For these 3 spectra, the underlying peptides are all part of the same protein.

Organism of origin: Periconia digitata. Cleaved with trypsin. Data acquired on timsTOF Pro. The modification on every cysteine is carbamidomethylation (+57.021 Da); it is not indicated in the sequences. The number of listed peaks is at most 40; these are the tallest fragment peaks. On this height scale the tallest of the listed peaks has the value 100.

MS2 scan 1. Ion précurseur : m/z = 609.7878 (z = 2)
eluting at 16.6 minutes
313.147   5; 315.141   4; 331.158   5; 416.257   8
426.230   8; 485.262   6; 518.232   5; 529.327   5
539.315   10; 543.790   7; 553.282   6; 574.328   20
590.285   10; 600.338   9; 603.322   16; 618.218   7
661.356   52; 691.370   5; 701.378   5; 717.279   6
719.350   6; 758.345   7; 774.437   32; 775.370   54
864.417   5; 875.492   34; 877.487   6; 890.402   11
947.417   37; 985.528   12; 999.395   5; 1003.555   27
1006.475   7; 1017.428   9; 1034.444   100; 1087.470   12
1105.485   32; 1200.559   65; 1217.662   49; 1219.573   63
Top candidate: LASGDGDWVNGK (secure, 99%)
Peaks accounted for: 603.32: y5; 775.37: y7; 890.40: y8; 947.42: y9; 1034.44: y10; 1105.49: y11; 758.35: y7-NH3; 1017.43: y10-NH3; 1087.47: y11-H2O

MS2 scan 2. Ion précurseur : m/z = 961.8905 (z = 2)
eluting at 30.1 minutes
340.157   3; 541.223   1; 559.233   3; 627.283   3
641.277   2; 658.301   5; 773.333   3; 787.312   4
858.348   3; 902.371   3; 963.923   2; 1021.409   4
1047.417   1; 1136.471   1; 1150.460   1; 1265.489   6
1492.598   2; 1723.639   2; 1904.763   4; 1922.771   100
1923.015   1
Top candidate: LSDDQVDEYACTWSPH (secure, 99%)
Peaks accounted for: 340.16: y3; 627.28: y5; 787.31: y6; 858.35: y7; 1021.41: y8; 1150.46: y9; 1265.49: y10; 1492.60: y12; 559.23: b5; 658.30: b6; 773.33: b7; 902.37: b8; 1136.47: b10; 541.22: b5-H2O; 641.28: b6-NH3; 1047.42: b9-H2O; 1922.77: p

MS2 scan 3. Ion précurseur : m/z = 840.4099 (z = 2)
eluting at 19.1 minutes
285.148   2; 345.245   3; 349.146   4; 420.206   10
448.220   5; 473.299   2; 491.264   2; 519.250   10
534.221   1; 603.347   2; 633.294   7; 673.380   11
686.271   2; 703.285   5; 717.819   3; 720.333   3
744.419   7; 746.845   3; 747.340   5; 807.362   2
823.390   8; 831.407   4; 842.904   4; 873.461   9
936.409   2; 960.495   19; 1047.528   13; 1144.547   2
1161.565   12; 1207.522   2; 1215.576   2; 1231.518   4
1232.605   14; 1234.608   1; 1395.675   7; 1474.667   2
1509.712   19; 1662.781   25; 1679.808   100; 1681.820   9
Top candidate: AVNYANSSEAAEQVVK (secure, 99%)
Peaks accounted for: 345.25: y3; 473.30: y4; 673.38: y6; 744.42: y7; 873.46: y8; 960.50: y9; 1047.53: y10; 1161.57: y11; 1232.61: y12; 1395.68: y13; 1509.71: y14; 448.22: b4; 519.25: b5; 633.29: b6; 720.33: b7; 807.36: b8; 936.41: b9; 1207.52: b12; 1144.55: y11-NH3; 1215.58: y12-NH3; 746.85: y14-NH3++; 831.41: p-H2O++; 1679.81: p; 349.15: int. NYA; 747.34: y14-NH3++ 13C

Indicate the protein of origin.
Uncharacterized protein (PDIGIT_LOCUS11645, A0A9W4UPB7).

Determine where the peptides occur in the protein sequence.
AVNYANSSEAAEQVVK (41-56), LSDDQVDEYACTWSPH (216-231), LASGDGDWVNGK (247-258).

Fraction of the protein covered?
Of the 268 residues in the protein, the peptides cover 44, or 16%.